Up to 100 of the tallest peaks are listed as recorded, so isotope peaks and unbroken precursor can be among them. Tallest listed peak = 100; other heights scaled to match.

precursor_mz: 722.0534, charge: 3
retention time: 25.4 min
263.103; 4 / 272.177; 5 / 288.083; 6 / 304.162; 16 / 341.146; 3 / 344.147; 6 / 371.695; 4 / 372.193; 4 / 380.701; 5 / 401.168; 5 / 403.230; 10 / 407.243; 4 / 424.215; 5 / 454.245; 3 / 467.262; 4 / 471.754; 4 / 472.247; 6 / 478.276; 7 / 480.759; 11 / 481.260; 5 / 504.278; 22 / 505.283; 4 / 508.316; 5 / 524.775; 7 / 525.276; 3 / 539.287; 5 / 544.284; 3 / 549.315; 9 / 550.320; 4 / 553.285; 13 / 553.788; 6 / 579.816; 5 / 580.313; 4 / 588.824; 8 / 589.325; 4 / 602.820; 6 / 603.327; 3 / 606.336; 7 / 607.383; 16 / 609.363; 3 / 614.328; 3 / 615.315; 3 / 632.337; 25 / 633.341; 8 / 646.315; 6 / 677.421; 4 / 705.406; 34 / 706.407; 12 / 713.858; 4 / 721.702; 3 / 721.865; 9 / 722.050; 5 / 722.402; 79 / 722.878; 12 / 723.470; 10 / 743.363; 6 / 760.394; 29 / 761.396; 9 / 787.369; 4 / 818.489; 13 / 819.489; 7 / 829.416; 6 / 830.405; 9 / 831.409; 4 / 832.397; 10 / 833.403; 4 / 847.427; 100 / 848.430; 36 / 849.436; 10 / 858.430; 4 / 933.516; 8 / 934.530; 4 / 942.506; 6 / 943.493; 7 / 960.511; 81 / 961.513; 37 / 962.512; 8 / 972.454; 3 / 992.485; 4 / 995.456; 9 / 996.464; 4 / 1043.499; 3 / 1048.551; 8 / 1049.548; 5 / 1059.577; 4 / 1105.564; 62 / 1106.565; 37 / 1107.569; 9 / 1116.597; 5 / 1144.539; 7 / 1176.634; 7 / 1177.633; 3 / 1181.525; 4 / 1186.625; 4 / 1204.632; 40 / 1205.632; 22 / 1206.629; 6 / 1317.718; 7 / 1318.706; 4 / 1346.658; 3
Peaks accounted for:
304.16	y2
403.23	y3
504.28	y4
632.34	y5
760.39	y6
380.70	y6++
847.43	y7
424.22	y7++
960.51	y8
480.76	y8++
1059.58	y9
1116.60	y10
1346.66	y12
407.24	b4
478.28	b5
549.32	b6
606.34	b7
705.41	b8
818.49	b9
933.52	b10
467.26	b10++
1048.55	b11
524.78	b11++
1105.56	b12
553.29	b12++
1204.63	b13
602.82	b13++
1317.72	b14
614.33	y5-H2O
615.32	y5-NH3
743.36	y6-NH3
371.70	y6-H2O++
829.42	y7-H2O
830.41	y7-NH3
942.51	y8-H2O
943.49	y8-NH3
471.75	y8-H2O++
472.25	y8-NH3++
544.28	b12-H2O++
1186.63	b13-H2O
1176.63	a13
722.05	precursor+++
288.08	int DDG
344.15	int LDD
401.17	int LDDG
372.19	y6-H2O++ isotope
481.26	y8++ isotope
505.28	y4 isotope
525.28	b11++ isotope
550.32	b6 isotope
553.79	b12++ isotope
603.33	b13++ isotope
633.34	y5 isotope
706.41	b8 isotope
761.40	y6 isotope
819.49	b9 isotope
831.41	y7-NH3 isotope
848.43	y7 isotope
849.44	y7 2nd isotope
961.51	y8 isotope
962.51	y8 2nd isotope
1049.55	b11 isotope
1106.57	b12 isotope
1107.57	b12 2nd isotope
1177.63	a13 isotope
1205.63	b13 isotope
1206.63	b13 2nd isotope
Peptide call: GVIHAAGVLDDGVLSQQTVER [99%]
Error: +4.6 ppm
Intensity explained: 77%
Backbone bonds with an ion: 16 of 20
Protein: Polyketide synthase type I (MXAN_4526, Q1D3S9)
Residues: 1851-1871
Taxon: Myxococcus xanthus
Stretches of unproven order: G1-H4, E20-R21

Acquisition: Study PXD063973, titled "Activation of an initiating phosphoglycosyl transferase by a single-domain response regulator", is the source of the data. The sample under study is from Myxococcus xanthus DK 1622. Experimental condition: strain: DK1622 background; material: cells. The peptides result from digestion with trypsin. Data were collected with HCD fragmentation on Orbitrap Exploris 480.